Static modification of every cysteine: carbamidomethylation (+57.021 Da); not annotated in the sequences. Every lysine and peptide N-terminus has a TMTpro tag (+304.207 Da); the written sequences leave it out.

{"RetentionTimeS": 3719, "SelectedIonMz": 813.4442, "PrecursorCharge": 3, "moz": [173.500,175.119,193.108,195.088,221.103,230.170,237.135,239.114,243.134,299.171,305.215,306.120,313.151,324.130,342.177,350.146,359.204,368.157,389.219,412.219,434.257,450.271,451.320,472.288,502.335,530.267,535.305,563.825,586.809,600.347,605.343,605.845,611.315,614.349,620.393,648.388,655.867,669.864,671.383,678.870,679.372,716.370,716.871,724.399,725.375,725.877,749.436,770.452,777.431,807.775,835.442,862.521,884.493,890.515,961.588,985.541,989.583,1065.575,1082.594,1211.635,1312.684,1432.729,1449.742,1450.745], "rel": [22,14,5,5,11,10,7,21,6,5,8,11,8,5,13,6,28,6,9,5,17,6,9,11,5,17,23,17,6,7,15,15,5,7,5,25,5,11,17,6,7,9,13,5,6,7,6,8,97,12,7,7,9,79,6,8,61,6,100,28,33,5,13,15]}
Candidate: ETIELVHTEPTNVAQLPSR
How sure: confident
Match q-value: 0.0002
Neutral mass: 2437.311 Da
Annotated peaks: y1 175.119; HT-H2O internal 221.103; VH internal 237.135; HT internal 239.114; IE internal 243.134; VAQ internal 299.171; cleaved tag 305.215; PTN internal 313.151; y3-NH3 342.177; HTE-H2O internal 350.146; y3 359.204; HTE internal 368.157; PTNV internal 412.219; b1 434.257; y4 472.288; b2 535.305; b7²⁺ 563.825; y5 600.347; b8-H2O²⁺ 605.343; b8-H2O²⁺ iso1 605.845; PTNVAQ internal 611.315; b8²⁺ 614.349; a3 620.393; b3 648.388; b9-H2O²⁺ 669.864; y6 671.383; b9²⁺ 678.870; b9²⁺ iso1 679.372; y13-H2O²⁺ 716.370; y13-H2O²⁺ iso1 716.871; y13²⁺ 725.375; y13²⁺ iso1 725.877; a4 749.436; y7 770.452; b4 777.431; parent-NH3³⁺ 807.775; a5 862.521; y8 884.493; b5 890.515; a6 961.588; y9 985.541; b6 989.583; y10-NH3 1065.575; y10 1082.594; y11 1211.635; y12 1312.684; y13-NH3 1432.729; y13 1449.742; y13 iso1 1450.745

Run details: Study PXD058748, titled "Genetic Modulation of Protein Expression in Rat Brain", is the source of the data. The sample was obtained from Rattus norvegicus. Sample conditions: material: whole brain. Enzyme used for proteolysis: trypsin. Mass spectrometer: Orbitrap Fusion. Fragmentation method: HCD.